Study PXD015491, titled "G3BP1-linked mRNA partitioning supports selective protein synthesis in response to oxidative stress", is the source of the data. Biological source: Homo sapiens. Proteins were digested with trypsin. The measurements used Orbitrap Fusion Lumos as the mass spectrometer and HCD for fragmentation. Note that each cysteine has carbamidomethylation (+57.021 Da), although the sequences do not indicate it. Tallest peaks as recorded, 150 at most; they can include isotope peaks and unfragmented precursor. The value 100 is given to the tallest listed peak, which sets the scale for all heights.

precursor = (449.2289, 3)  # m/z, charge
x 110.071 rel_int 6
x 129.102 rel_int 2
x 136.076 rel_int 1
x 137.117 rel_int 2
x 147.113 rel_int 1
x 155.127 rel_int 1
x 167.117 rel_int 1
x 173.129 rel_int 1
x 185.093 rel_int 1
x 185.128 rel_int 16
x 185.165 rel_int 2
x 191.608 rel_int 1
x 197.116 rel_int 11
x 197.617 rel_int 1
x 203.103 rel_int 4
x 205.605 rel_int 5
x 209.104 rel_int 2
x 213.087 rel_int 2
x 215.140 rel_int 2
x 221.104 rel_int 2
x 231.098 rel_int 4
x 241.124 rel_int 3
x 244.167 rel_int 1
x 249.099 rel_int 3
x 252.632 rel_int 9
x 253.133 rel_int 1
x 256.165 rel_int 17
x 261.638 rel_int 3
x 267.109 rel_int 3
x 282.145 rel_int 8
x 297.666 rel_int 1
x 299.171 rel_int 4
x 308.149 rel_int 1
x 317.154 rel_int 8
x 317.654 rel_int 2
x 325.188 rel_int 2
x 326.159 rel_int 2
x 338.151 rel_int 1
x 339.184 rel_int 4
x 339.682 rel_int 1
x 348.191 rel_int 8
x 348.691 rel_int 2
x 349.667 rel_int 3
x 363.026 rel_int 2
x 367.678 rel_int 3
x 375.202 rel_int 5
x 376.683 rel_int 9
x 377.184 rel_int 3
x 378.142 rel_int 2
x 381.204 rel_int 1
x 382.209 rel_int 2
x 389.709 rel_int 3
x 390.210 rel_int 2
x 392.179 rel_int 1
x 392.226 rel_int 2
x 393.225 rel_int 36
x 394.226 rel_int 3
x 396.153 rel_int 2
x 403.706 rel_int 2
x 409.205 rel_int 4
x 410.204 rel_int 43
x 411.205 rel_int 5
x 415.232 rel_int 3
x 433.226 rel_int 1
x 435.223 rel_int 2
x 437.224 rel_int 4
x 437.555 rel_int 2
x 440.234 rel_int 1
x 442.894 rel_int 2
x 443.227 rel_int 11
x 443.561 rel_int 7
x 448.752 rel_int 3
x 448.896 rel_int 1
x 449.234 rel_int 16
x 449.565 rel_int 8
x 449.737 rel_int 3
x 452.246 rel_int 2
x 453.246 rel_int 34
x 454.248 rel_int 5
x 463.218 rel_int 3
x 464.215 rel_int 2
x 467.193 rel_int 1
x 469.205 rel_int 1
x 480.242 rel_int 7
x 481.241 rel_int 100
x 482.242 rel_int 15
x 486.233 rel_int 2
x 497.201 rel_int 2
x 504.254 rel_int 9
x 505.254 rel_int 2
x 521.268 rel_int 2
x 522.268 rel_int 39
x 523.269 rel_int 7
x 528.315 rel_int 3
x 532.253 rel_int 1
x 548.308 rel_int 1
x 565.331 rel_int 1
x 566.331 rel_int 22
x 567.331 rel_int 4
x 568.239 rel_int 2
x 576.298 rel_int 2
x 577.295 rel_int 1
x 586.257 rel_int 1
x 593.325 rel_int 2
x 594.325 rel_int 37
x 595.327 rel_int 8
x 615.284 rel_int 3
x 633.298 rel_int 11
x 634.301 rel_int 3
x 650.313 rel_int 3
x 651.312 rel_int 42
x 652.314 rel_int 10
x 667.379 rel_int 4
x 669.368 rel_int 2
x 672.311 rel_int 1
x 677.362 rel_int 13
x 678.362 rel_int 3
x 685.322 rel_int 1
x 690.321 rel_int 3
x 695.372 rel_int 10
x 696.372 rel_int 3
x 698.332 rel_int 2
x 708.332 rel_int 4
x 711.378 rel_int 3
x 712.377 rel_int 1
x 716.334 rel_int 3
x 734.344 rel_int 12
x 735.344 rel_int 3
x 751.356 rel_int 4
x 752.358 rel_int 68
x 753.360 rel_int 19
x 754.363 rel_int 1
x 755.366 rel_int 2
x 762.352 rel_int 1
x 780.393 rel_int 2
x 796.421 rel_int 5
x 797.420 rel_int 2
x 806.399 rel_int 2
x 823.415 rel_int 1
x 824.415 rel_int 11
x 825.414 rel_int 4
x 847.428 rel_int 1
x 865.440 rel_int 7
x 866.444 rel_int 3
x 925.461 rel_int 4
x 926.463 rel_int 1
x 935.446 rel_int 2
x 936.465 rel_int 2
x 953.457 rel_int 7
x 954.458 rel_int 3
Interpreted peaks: 110.071 = H immonium, 167.117 = y1-H2O, 185.128 = y1, 197.116 = y3++, 197.617 = y3++ iso1, 203.103 = int. TE-CO, 205.605 = b3++, 209.104 = int. HA, 213.087 = int. TE-H2O, 215.140 = int. LT, 231.098 = int. TE, 241.124 = b4++, 249.099 = int. EH-H2O, 252.632 = y4-H2O++, 253.133 = y4-H2O++ iso1, 256.165 = y2, 261.638 = y4++, 267.109 = int. EH, 282.145 = b2, 297.666 = b5++, 317.154 = y5-H2O++, 317.654 = y5-H2O++ iso1, 326.159 = y5++, 339.184 = b6-H2O++, 339.682 = b6-H2O++ iso1, 348.191 = b6++, 348.691 = b6++ iso1, 367.678 = y6-H2O++, 376.683 = y6++, 377.184 = y6++ iso1, 378.142 = int. EEH-H2O, 382.209 = a3, 393.225 = y3, 394.226 = y3 iso1, 396.153 = int. EEH, 403.706 = b7-H2O++, 410.204 = b3, 411.205 = b3 iso1, 433.226 = y7++, 443.227 = precursor-H2O+++, 443.561 = precursor-H2O+++ iso1, 449.234 = precursor+++, 449.565 = precursor+++ iso1, 453.246 = a4, 454.248 = a4 iso1, 464.215 = b4-NH3, 467.193 = int. EEHA, 481.241 = b4, 482.242 = b4 iso1, 497.201 = int. TEEH, 504.254 = y4-H2O, 505.254 = y4-H2O iso1, 522.268 = y4, 523.269 = y4 iso1, 566.331 = a5, 567.331 = a5 iso1, 594.325 = b5, 595.327 = b5 iso1, 633.298 = y5-H2O, 634.301 = y5-H2O iso1, 651.312 = y5, 652.314 = y5 iso1, 667.379 = a6, 677.362 = b6-H2O, 678.362 = b6-H2O iso1, 695.372 = b6, 696.372 = b6 iso1, 734.344 = y6-H2O, 735.344 = y6-H2O iso1, 752.358 = y6, 753.360 = y6 iso1, 754.363 = y6 iso2, 796.421 = a7, 797.420 = a7 iso1, 806.399 = b7-H2O, 824.415 = b7, 825.414 = b7 iso1, 847.428 = y7-H2O, 865.440 = y7, 866.444 = y7 iso1, 925.461 = a8, 926.463 = a8 iso1, 935.446 = b8-H2O, 953.457 = b8, 954.458 = b8 iso1
Call: R(+10.01)DQALTEEHAR(+10.01)
Est. probability: 0.99
Modified residues: a heavy SILAC label on R1 and a heavy SILAC label on R11
Calculated monoisotopic mass: 1344.6649 Da
Share of listed intensity explained: 86%
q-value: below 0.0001
Species: Homo sapiens
Neutral mass: 1344.665 Da
Residues the ladder does not order: R1-D2